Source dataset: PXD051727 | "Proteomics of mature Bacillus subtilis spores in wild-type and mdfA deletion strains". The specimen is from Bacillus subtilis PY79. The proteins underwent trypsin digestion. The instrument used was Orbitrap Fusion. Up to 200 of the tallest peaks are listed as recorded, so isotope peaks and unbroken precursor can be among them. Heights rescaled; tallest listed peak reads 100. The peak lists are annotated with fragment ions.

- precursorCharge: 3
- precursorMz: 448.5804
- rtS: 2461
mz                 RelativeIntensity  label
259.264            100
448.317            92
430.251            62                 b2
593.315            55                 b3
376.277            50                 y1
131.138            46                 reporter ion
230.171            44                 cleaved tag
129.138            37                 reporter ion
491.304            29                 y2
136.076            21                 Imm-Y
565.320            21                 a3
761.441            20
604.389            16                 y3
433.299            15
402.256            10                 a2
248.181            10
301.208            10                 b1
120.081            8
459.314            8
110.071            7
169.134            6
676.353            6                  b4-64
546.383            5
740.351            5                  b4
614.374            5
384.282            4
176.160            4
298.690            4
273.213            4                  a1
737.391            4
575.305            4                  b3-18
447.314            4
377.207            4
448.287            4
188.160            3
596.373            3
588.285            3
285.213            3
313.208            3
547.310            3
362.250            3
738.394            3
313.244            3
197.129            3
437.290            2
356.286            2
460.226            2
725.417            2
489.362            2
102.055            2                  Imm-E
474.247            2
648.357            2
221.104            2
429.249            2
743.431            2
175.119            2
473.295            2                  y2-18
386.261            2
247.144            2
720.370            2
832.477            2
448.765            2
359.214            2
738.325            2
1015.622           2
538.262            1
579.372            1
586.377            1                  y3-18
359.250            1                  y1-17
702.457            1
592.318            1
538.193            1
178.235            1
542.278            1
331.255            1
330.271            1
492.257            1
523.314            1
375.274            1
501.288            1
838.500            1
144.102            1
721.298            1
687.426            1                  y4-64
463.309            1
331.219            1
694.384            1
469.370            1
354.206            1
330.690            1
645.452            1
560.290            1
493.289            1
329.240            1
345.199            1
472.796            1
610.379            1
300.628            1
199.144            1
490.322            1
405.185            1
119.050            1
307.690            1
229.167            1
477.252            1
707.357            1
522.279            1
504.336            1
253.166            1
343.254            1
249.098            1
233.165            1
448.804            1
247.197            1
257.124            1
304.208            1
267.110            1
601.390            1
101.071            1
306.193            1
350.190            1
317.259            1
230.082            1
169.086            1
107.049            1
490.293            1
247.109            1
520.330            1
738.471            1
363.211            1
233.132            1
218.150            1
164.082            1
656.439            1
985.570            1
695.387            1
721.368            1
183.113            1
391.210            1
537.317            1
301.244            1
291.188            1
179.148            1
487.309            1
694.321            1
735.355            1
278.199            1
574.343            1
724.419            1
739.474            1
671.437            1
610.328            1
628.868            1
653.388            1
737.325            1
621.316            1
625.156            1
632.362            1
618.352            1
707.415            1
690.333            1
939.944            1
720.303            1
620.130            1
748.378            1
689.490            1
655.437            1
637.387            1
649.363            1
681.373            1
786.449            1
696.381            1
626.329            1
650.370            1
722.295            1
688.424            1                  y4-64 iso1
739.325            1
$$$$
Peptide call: [+229.1629]-AEYM[+15.9949]LDK[+229.1629]
Assignment confidence: firm, 99%
Molecular formula: C54[13C]8H100N10[15N]2O18S | Theoretical neutral mass: 1342.7208 Da | Matched intensity: 49% | From protein: Ribonuclease R (rnr, O32231) | Residues: 620-626 | Taxon: Bacillus subtilis | Observed mass: 1342.719 Da